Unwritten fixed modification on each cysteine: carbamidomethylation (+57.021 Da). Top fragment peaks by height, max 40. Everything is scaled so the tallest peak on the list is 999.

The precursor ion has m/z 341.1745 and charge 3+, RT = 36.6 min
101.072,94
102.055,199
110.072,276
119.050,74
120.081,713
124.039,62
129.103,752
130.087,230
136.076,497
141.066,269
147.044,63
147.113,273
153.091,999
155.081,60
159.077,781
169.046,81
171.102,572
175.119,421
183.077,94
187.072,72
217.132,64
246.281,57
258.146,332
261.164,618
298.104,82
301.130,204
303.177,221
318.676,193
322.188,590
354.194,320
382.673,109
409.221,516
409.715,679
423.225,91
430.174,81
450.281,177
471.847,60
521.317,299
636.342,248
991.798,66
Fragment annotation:
| m/z | ion |
|---|---|
| 101.072 | imm. Q |
| 120.081 | imm. F |
| 159.077 | a2 |
| 175.119 | y1 |
| 187.072 | b2 |
| 217.132 | y3-NH3(2+) |
| 261.164 | y4(2+) |
| 298.104 | b3-NH3 |
| 318.676 | y5(2+) |
| 322.188 | y2 |
| 354.194 | y6(2+) |
| 409.221 | y7-H2O(2+) |
| 409.715 | y7-NH3(2+) |
| 450.281 | y3 |
| 521.317 | y4 |
| 636.342 | y5 |
Hits:
1) DAQADAKFR - 80%
2) EGQADAKFR - 5%

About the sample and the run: Species: Homo sapiens. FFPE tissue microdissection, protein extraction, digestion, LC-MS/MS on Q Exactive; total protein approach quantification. The sample: material: colorectal tissue, microdissected cells (FFPE); clinical group: adenoma. Digestion: trypsin. The peptide ions were fragmented by HCD.